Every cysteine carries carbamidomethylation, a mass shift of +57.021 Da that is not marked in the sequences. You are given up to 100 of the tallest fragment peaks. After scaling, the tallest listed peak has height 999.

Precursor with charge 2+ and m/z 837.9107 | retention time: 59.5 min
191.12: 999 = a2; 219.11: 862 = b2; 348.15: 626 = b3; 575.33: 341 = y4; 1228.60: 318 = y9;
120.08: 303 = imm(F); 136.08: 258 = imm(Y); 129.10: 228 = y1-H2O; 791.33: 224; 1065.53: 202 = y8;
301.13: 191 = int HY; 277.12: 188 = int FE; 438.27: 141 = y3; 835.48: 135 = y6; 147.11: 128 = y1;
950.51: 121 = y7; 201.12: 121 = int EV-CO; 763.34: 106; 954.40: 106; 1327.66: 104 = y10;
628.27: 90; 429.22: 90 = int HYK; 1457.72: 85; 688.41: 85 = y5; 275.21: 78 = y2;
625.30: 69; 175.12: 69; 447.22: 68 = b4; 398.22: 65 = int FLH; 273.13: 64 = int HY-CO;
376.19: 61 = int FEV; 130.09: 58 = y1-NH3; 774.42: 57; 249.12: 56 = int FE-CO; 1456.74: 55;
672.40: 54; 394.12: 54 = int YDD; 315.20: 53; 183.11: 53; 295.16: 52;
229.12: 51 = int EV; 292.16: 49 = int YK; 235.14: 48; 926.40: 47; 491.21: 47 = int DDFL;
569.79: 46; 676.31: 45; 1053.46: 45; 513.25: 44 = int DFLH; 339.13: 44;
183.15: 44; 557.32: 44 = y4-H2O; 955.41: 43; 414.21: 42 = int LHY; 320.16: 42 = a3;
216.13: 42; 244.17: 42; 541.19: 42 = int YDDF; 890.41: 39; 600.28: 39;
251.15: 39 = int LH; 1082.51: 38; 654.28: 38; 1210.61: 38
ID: AFEVYDDFLHYKK [almost certain, 99%]
Modified residues: none; Molecular formula: C81H111N17O22; Theoretical neutral mass: 1673.8090 Da; Mass error: -1.3 ppm; Explained intensity: 79%; Backbone bonds with an ion: 11 of 12

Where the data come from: Sample species: Homo sapiens. Recorded for this sample: clinical group: histologically normal; time: fetal; material: gut; extract: basic reversed-phase peptide fractionation; method: basic reversed-phase fractionation, LTQ Orbitrap Elite; fraction: 20. Spectra were acquired by HCD fragmentation.